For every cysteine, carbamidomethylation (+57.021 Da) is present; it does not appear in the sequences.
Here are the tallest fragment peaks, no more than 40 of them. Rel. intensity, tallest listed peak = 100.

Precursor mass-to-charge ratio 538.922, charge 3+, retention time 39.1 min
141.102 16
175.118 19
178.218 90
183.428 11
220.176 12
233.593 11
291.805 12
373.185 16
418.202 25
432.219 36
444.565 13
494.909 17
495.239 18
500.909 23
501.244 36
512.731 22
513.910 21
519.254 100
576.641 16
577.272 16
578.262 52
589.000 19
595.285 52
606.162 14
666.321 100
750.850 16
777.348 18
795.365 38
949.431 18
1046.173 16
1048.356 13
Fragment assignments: 175.118 y1 +R, 432.219 y3 +QE, 519.254 y4 +S, 666.321 y5 +F, 795.365 y6 +E, 578.262 b4, 949.431 b6 +K[+114.0429]E, 501.244 y4-H2O, 777.348 y6-H2O
Interpretation: ERYEK[+114.0429]EFSQER, 0.99
Matched intensity: 47%
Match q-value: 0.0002
From protein: Palmitoyltransferase ZDHHC20 (ZDHHC20, Q5W0Z9)
Location: 92-102
Protein's organism: Homo sapiens
Measured neutral mass: 1613.744 Da

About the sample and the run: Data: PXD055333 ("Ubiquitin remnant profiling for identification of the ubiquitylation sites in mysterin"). Organism: Homo sapiens. Conditions of this sample: strain: HEK293T; material: cells; genotype: mysterin ATPase mutant (K2426A/K2775A) overexpression; extract: K-ε-GG ubiquitin remnant peptide enrichment. The peptides result from digestion with trypsin. Setup: Orbitrap Fusion Lumos, HCD.